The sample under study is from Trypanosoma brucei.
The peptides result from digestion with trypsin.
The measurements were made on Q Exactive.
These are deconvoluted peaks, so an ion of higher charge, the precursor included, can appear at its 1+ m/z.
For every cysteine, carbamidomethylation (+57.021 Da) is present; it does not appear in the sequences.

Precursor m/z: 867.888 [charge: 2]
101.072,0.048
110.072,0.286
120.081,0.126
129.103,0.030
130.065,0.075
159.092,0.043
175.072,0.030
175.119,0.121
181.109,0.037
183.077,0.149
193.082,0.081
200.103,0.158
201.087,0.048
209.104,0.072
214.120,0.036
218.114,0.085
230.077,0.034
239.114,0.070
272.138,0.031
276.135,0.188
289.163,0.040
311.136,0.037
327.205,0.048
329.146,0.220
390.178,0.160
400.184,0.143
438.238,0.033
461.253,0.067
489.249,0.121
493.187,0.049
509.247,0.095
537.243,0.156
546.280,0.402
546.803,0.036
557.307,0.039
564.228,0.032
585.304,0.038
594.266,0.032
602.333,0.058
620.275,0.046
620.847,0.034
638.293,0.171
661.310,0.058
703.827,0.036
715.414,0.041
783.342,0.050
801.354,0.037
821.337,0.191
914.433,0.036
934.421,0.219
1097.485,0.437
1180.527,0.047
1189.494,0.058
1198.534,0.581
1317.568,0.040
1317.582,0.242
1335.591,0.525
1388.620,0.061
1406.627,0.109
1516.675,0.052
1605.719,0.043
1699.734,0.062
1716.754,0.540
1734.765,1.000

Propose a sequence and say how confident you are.
[Acetyl]-SAQAHTYLCDAWNR
ID confidence: 99%
Next best: none close

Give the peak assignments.
101.07 [Imm-Q] | 110.07 [Imm-H] | 159.09 [Imm-W] | 175.12 [y1] | 181.11 [int(AH-28)] | 183.08 [b2-18] | 200.10 [int(AQ)] | 201.09 [b2] | 209.10 [int(AH)] | 239.11 [int(HT)] | 272.14 [y2-17] | 289.16 [y2] | 311.14 [b3-18] | 329.15 [b3] | 400.18 [b4] | 509.25 [a5] | 537.24 [b5] | 546.28 [y4] | 620.28 [b6-18] | 638.29 [b6] | 661.31 [y5] | 783.34 [b7-18] | 801.35 [b7] | 821.34 [y6] | 914.43 [b8] | 934.42 [y7] | 1097.49 [y8] | 1180.53 [y9-18] | 1189.49 [b10] | 1198.53 [y9] | 1317.58 [y10-18] | 1335.59 [y10] | 1388.62 [y11-18] | 1406.63 [y11] | 1516.68 [y12-18] | 1605.72 [y13] | 1734.77 [prec]

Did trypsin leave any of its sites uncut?
No.